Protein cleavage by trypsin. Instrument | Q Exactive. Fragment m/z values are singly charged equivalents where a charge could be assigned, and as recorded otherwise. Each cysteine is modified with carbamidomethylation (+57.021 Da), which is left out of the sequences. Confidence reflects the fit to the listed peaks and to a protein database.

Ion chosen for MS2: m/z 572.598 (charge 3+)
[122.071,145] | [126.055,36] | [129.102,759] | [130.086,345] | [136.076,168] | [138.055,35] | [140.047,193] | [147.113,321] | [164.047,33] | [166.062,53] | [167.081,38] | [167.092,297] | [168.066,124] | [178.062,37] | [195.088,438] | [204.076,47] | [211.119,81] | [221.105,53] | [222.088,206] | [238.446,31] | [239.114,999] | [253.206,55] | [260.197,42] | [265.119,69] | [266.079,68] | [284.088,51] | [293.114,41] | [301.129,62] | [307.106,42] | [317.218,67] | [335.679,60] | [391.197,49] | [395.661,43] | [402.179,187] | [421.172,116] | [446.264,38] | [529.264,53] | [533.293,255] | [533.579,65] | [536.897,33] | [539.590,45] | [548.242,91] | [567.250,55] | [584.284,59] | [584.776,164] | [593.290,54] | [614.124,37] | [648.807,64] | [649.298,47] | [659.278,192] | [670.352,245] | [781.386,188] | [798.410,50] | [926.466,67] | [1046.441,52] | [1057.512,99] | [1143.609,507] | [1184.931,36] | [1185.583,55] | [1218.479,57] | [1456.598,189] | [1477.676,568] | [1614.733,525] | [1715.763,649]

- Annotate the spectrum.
  147.113 [y1]; 260.197 [y2]; 317.218 [y3]; 446.264 [y4]; 533.293 [y5]; 670.352 [y6]; 335.679 [y6++]; 798.410 [y7]; 926.466 [y8]; 1057.512 [y9]; 593.290 [y10++]; 1477.676 [y12]; 1614.733 [y13]; 239.114 [b2]; 402.179 [b3]; 659.278 [b5]; 395.661 [b6++]; 1046.441 [b8]; 1456.598 [b12]; 129.102 [y1-H2O]; 130.086 [y1-NH3]; 781.386 [y7-NH3]; 391.197 [y7-NH3++]; 584.284 [y10-H2O++]; 584.776 [y10-NH3++]; 648.807 [y11-H2O++]; 649.298 [y11-NH3++]; 221.105 [b2-H2O]; 211.119 [a2]; 265.119 [int YE-CO]; 293.114 [int YE]; 301.129 [int HY]; 421.172 [int YEQ]; 136.076 [imm Y]

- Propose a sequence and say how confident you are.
  THYEQMQQHSEGIK
Chance of being right: 0.99
Alternative assignments: none found

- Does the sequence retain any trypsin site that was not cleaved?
  It has none.

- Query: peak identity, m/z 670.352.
  The peak at m/z 670.352 belongs to y6, i.e. the last 6 residues (HSEGIK), charge 1+.

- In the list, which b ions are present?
  b2, b3, b5, b6, b8 and b12.

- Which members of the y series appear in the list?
  y1, y2, y3, y4, y5, y6, y7, y8, y9, y10, y12 and y13.